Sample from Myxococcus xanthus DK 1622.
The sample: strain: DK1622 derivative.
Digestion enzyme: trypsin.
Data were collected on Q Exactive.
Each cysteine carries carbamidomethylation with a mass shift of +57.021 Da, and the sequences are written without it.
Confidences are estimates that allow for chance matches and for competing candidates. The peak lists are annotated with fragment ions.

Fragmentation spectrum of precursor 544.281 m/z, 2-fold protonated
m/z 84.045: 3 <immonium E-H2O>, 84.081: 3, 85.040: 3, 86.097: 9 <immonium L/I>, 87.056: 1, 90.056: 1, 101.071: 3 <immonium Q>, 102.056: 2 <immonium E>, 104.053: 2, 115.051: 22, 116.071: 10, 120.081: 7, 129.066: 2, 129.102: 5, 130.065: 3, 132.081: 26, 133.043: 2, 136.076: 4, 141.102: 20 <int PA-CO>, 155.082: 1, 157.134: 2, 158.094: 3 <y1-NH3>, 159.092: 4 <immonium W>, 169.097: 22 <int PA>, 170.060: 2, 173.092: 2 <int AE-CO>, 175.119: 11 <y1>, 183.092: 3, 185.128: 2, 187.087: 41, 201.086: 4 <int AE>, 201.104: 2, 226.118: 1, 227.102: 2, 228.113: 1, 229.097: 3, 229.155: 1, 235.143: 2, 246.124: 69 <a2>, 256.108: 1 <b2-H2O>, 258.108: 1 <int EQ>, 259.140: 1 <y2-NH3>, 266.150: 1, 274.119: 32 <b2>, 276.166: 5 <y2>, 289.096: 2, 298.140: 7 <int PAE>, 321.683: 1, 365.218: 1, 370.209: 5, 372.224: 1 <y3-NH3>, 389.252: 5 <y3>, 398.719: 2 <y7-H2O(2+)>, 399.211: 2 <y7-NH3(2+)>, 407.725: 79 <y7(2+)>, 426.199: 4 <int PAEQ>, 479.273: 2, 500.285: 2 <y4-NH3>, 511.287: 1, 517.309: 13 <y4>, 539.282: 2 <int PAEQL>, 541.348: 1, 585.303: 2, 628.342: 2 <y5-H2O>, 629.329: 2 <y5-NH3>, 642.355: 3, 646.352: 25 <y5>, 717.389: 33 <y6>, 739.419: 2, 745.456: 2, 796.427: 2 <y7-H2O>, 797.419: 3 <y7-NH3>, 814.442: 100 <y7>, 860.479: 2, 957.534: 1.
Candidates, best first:
1. SWPAEQLTR (prob. 0.99)
PTMs: none
Matched intensity: 72%
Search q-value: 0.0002
Taxon: Myxococcus xanthus
Precursor neutral mass: 1086.547 Da
Order not fixed by the main ion series: S1-W2